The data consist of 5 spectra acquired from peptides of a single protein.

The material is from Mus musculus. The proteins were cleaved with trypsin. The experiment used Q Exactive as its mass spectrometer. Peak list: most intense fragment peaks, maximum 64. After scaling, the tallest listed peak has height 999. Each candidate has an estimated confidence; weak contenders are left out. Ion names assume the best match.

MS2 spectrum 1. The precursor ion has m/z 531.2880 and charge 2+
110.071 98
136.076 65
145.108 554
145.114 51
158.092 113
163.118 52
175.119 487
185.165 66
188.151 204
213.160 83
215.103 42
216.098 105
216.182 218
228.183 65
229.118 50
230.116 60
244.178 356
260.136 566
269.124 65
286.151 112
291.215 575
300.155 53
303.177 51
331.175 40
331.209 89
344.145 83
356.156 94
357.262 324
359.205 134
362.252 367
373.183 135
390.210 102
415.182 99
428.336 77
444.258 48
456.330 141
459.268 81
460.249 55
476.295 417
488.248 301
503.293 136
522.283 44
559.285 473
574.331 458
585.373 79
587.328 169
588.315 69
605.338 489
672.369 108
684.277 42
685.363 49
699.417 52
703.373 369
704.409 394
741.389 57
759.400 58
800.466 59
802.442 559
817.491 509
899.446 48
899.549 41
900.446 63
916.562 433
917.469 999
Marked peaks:
b1: 260.14
y7: 802.44
intact tag: 145.11
y1: 175.12
b4: 559.29
y5: 574.33
y6: 703.37
b3: 488.25
y4: 503.29
y3-NH3: 373.18
b2: 359.21
y1-NH3: 158.09
y2-NH3: 286.15
b5: 672.37
y3: 390.21
a2: 331.21
b6: 759.40
b6-H2O: 741.39
a3: 460.25
internal VEA: 300.16
y2: 303.18
y6-H2O: 685.36
precursor-H2O(2+): 522.28
Likeliest peptide: (+144.10)-DVEALSQR (0.99)

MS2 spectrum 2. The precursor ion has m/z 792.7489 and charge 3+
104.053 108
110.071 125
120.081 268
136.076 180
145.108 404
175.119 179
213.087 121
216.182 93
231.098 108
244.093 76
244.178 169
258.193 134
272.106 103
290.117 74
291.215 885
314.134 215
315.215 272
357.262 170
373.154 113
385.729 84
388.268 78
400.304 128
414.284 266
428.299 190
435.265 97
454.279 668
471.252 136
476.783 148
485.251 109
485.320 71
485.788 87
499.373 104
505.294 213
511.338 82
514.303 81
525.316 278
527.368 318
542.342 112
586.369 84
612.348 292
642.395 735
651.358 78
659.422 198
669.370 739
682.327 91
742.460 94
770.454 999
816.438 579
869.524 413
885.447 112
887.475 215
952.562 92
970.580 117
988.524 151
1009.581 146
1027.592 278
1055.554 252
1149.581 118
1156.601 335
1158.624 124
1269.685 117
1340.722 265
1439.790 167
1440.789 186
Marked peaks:
b6: 770.45
y1: 291.22
y5: 669.37
b5: 642.40
y2: 454.28
y6: 816.44
b7: 869.52
intact tag: 145.11
b4: 527.37
y4: 612.35
y3: 525.32
b9: 1027.59
imm F: 120.08
b3: 414.28
y7: 887.48
imm Y: 136.08
b2: 357.26
y8: 988.52
b9-H2O: 1009.58
b1: 258.19
b10: 1158.62
internal TE-H2O: 213.09
imm M: 104.05
internal TE: 231.10
a4: 499.37
internal TGM-H2O: 272.11
a6: 742.46
b8-H2O: 952.56
y5-H2O: 651.36
internal DQ: 244.09
internal TGM: 290.12
Likeliest peptide: (+144.10)-IVGLDQVTGMTETAFGSAYK(+144.10) (0.99)

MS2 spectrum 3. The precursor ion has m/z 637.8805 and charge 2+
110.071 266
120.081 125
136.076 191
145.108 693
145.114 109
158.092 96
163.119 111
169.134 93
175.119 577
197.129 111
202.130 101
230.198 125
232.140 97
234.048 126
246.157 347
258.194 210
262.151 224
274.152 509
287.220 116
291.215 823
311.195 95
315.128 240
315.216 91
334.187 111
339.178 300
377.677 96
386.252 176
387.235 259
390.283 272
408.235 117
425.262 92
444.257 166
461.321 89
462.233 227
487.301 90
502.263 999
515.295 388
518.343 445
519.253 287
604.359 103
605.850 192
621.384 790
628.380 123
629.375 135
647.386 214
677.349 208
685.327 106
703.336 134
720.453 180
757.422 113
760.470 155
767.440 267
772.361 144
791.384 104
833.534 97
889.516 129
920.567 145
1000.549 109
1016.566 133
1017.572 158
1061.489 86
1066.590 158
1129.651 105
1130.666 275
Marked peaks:
y1: 291.22
intact tag: 145.11
y4: 518.34
b3: 515.30
y2: 390.28
y5: 647.39
b1: 258.19
b2: 386.25
y8: 1017.57
y6: 760.47
precursor-NH3(2+): 629.38
y7: 889.52
a1: 230.20
b4: 628.38
b5: 757.42
y8-NH3: 1000.55
a3: 487.30
y3: 461.32
Likeliest peptide: (+144.10)-LQELEGAVK(+144.10) (0.99)

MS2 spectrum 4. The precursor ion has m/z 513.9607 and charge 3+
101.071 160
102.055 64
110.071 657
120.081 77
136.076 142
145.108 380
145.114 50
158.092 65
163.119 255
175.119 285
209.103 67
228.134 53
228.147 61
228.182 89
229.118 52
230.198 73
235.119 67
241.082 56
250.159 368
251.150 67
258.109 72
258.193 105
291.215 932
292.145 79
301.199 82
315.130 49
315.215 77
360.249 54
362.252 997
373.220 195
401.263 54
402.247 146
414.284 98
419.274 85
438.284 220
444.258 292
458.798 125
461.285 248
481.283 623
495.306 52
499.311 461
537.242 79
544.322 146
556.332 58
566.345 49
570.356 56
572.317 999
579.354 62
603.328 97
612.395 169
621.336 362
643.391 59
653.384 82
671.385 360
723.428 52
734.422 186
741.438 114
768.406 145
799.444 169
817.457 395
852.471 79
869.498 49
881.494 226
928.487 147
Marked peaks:
b4: 572.32
y2: 362.25
y1: 291.22
imm H: 110.07
y3: 499.31
intact tag: 145.11
y3(2+): 250.16
b5: 671.39
b3: 444.26
b2: 373.22
y4: 612.40
b6: 799.44
imm Q: 101.07
b7: 928.49
a4: 544.32
y5: 741.44
b1: 258.19
y6-NH3: 852.47
a1: 230.20
internal QE: 258.11
internal HA: 209.10
internal LH: 251.15
imm E: 102.06
a5: 643.39
internal QV: 228.13
y5-H2O: 723.43
y6: 869.50
internal DAQ: 315.13
Likeliest peptide: (+144.10)-LDAQVQELHAK(+144.10) (0.99)

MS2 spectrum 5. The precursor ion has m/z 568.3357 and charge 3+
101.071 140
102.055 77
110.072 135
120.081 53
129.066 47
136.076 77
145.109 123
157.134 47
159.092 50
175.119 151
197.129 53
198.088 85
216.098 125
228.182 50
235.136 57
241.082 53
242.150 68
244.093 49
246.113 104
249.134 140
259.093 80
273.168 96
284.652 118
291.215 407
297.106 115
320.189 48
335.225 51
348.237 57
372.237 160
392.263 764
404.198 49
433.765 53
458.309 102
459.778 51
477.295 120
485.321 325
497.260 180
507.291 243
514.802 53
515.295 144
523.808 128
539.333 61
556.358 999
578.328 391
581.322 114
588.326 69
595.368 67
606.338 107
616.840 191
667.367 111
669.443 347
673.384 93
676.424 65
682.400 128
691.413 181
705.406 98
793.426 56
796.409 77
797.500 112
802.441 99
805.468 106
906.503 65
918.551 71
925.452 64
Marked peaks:
b4: 556.36
y2: 392.26
y1: 291.22
y4: 578.33
b5: 669.44
b3: 485.32
y3: 507.29
y5: 691.41
b2: 372.24
imm Q: 101.07
internal QS: 216.10
intact tag: 145.11
b6: 797.50
y6-NH3: 802.44
b1: 273.17
internal QS-H2O: 198.09
internal LQ: 242.15
y7: 906.50
b4-NH3: 539.33
Likeliest peptide: (+144.10)-QVLALQSQLADTK(+144.10) (0.99)

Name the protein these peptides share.
Myosin-10 (Myh10, Q61879).